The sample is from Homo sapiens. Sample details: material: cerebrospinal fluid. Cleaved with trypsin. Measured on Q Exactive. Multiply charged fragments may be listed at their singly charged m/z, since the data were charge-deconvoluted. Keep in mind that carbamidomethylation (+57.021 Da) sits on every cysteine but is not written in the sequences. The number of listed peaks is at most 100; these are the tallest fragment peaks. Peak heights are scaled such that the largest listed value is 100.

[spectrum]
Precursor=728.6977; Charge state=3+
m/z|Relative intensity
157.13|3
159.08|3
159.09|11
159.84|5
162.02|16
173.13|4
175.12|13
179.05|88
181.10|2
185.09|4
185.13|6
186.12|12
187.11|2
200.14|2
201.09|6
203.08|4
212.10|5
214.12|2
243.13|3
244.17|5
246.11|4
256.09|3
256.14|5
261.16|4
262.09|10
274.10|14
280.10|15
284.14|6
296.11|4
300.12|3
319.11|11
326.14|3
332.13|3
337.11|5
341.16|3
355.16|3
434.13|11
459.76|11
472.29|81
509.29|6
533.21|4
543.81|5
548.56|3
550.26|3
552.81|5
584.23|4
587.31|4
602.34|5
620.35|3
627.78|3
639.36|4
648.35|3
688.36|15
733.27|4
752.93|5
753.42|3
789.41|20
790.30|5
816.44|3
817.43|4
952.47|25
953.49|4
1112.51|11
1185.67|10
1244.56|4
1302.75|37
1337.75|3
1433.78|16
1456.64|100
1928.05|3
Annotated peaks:
* 179.05 = y1
* 280.10 = y2
* 337.11 = y3
* 185.13 = b2
* 459.76 = b9^2
* 509.29 = b10^2
* 552.81 = b11^2
* 602.34 = b12^2
* 1302.75 = b13
* 1433.78 = b14
* 817.43 = b16^2
* 262.09 = y2-H2O
* 319.11 = y3-H2O
* 434.13 = y4-H2O
* 533.21 = y5-H2O
* 733.27 = y7-H2O
* 543.81 = b11-H2O^2
* 1185.67 = b12-H2O
* 157.13 = a2
* 256.09 = DGT-H2O internal
* 274.10 = DGT internal
* 332.13 = MAE internal
* 648.35 = PTHVNV internal
Matches: {"LAGKPTHVNVSVVMAEVDGTC": 0.99}
Modified residues: only the fixed ones
Elemental formula: C92H154N26O31S2
Calculated mass: 2183.0715 Da
Precursor error: -0.1 ppm
Matched intensity: 39%
Bond coverage: 11 of 20
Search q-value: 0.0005
Source protein: Isoform 1 of Immunoglobulin heavy constant alpha 1 (IGHA1, P01876-1)
Protein's organism: Homo sapiens
Neutral mass: 2183.071 Da
Order not fixed by the main ion series: L1-A2, G3-N9, A15-E16, V17-D18